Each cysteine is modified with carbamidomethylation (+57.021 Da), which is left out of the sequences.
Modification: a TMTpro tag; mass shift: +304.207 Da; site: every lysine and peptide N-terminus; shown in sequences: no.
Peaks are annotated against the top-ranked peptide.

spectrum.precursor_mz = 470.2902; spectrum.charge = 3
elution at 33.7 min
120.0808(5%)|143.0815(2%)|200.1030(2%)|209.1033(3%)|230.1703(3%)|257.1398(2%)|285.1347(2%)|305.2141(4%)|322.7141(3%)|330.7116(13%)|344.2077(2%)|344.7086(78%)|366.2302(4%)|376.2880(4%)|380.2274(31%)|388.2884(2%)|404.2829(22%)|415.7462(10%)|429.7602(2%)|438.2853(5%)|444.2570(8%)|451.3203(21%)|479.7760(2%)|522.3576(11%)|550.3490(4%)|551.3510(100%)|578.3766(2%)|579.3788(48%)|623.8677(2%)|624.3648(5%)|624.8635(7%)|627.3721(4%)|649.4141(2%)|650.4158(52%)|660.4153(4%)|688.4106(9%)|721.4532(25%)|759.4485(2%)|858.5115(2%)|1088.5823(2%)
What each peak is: 120.0808 imm. F | 143.0815 internal AA | 200.1030 internal AAG | 209.1033 internal HA | 257.1398 internal FH-CO | 285.1347 internal FH | 305.2141 intact tag | 344.7086 b3++ | 376.2880 a1 | 380.2274 b4++ | 404.2829 b1 | 415.7462 b5++ | 429.7602 y6++ | 444.2570 b6++ | 451.3203 y1 | 479.7760 b7++ | 522.3576 y2 | 551.3510 b2 | 579.3788 y3 | 650.4158 y4 | 660.4153 a3 | 688.4106 b3 | 721.4532 y5 | 759.4485 b4 | 858.5115 y6
Leading candidate: VFHAAGAK (very strong, 99%)
Formula: C53[13C]14H107N13[15N]4O15; Theoretical neutral mass: 1407.8484 Da; Precursor mass error: +0.3 ppm; Share of listed intensity explained: 89%; Bond coverage: 7 of 7; Source protein: Dehydrogenase/reductase SDR family member 7B (Dhrs7b, Q99J47); Residues: 71-78

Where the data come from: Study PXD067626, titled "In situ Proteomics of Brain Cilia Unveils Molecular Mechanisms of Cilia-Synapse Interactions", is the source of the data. Taxonomy: Mus musculus. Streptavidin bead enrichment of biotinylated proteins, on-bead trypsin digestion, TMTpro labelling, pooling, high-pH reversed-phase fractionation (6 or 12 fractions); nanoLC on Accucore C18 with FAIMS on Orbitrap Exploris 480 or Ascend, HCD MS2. The sample: extract: streptavidin-enriched biotinylated proteins; fraction: fraction 10. Proteolysis was carried out with trypsin. Fragment ions were generated by HCD.